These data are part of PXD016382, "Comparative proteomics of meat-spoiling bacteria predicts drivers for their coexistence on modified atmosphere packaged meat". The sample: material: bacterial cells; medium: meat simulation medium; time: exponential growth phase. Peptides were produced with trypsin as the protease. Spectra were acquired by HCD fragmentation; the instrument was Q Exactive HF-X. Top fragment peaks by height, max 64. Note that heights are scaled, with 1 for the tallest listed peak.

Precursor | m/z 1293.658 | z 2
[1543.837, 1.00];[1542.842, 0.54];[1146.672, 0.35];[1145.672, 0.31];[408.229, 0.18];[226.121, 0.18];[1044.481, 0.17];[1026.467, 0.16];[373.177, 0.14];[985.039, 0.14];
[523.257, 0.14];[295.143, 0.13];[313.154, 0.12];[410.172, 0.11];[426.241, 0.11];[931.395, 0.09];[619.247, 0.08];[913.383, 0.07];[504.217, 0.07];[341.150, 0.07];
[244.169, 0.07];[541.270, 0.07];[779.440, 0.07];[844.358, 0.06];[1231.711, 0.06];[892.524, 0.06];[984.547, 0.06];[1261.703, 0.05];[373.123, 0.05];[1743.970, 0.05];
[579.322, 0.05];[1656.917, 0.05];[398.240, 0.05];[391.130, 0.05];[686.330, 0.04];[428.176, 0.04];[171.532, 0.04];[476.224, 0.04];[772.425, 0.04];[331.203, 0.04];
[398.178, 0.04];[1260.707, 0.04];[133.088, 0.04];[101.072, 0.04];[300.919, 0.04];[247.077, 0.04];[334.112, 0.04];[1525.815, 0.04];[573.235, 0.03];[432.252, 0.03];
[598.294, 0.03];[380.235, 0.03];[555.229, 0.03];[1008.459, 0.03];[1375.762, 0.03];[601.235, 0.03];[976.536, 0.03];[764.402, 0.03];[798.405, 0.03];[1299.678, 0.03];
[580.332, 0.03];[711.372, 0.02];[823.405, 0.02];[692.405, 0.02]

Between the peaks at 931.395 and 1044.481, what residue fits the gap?
It works out to 113.086, which fits leucine or isoleucine (L/I) (residue mass 113.084).

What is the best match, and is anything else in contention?
DMSGIDPQSIPANDPGVLSLFTSPK
Confidence: near certain, 99%

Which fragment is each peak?
y2 (244.169), y3 (331.203), y4 (432.252), y5 (579.322), y6 (692.405), y7 (779.440), y8 (892.524), y11 (1145.672), y12 (1260.707), y15 (1542.842), y19^2 (984.547), b2 (247.077), b3 (334.112), b4 (391.130), b5 (504.217), b6 (619.247), b8 (844.358), b9 (931.395), b10 (1044.481), y15-NH3 (1525.815), b4-H2O (373.123), b6-H2O (601.235), b9-H2O (913.383), b10-H2O (1026.467), a5 (476.224), PQS-H2O internal (295.143), PQS internal (313.154), DPQ internal (341.150), SGID internal (373.177), PQSI internal (426.241), imm Q (101.072), y11 isotope (1146.672), y12 isotope (1261.703), y15 isotope (1543.837)

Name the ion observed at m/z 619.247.
Ion b6 is the peak at m/z 619.247: the first 6 residues (DMSGID), charge 1+.